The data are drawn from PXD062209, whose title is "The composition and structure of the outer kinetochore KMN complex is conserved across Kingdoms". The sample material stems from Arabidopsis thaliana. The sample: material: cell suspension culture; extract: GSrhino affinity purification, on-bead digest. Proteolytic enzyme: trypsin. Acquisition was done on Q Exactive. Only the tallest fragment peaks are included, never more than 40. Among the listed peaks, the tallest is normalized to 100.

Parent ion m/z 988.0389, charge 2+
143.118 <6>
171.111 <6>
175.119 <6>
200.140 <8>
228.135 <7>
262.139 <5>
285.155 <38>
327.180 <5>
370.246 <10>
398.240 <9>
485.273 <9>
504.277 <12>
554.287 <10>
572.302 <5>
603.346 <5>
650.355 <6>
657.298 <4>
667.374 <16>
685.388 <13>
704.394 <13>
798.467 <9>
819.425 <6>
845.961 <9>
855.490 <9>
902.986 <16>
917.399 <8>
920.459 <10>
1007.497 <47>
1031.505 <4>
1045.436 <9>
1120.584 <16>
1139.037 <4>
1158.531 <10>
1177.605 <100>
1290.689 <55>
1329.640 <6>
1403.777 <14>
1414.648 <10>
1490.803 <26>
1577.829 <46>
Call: AVNISSLLGISTDTVNKDK (secure)
Calculated monoisotopic mass: 1974.0633 Da | Bonds covered: 15 of 18 | Neutral mass: 1974.063 Da | Residues the ladder does not order: A1-V2, N16-K17, D18-K19
Identified fragments: 143.118 a2, 171.111 b2, 200.140 internal NI-CO, 228.135 internal NI, 262.139 y2, 285.155 b3, 370.246 a4, 398.240 b4, 485.273 b5, 504.277 y4, 554.287 b6-H2O, 572.302 b6, 603.346 y5, 667.374 b7-H2O, 685.388 b7, 704.394 y6, 798.467 b8, 819.425 y7, 845.961 y16++, 855.490 b9, 902.986 y17++, 920.459 y8, 1007.497 y9, 1120.584 y10, 1177.605 y11, 1290.689 y12, 1403.777 y13, 1490.803 y14, 1577.829 y15